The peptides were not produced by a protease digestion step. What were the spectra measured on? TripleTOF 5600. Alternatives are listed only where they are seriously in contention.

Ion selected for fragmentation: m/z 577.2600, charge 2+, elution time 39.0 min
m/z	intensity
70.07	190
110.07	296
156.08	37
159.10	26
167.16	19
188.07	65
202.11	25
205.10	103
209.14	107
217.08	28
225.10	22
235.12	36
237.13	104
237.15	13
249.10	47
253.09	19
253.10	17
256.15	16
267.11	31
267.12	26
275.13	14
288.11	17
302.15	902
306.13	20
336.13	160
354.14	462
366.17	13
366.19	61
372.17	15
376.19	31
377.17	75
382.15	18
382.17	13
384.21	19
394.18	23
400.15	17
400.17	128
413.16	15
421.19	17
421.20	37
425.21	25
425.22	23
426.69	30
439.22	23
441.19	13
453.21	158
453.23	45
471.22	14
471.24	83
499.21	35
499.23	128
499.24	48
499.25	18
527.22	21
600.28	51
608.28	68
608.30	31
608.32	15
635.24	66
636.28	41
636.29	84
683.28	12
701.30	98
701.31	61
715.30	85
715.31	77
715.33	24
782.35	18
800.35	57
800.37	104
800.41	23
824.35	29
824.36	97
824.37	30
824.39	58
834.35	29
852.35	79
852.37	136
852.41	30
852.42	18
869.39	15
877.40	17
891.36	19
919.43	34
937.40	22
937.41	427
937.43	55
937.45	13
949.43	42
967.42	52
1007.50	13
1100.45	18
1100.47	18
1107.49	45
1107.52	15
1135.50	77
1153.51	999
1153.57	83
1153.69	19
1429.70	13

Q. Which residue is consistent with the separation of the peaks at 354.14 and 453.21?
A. Between the peaks lies a gap of 99.07, matching valine (V), for which the residue mass is 99.07.

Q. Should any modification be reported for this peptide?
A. No modifications to list.

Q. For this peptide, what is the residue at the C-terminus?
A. That is tryptophan (W).

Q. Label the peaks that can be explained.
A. 205.10 = y1 +W | 302.15 = y2 +P | 439.22 = y3 +H | 701.30 = y5 +FD | 800.37 = y6 +V | 937.43 = y7 +H | 217.08 = b2 +SE | 354.14 = b3 +H | 453.21 = b4 +V | 600.28 = b5 +F | 715.31 = b6 +D | 852.37 = b7 +H | 426.69 = b7²⁺ | 949.43 = b8 +P | 421.20 = y3-H2O | 683.28 = y5-H2O | 782.35 = y6-H2O | 919.43 = y7-H2O | 336.13 = b3-H2O | 834.35 = b7-H2O | 824.37 = a7 | 1153.51 = precursor | 384.21 = internal HVF | 400.17 = internal FDH | 110.07 = H immonium

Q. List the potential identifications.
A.
1. SEHVFDHPW - 99%

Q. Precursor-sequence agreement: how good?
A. A theoretical m/z of 577.2567 puts the error at +5.7 ppm.

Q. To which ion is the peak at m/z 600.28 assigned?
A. Peak m/z 600.28 -> b5: the first 5 residues (SEHVF), charge 1+.

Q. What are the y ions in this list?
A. y1, y2, y3, y5, y6 and y7.

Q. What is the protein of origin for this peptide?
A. PRELI domain containing protein 3B (PRELID3B, Q9Y3B1), residues 6 to 14.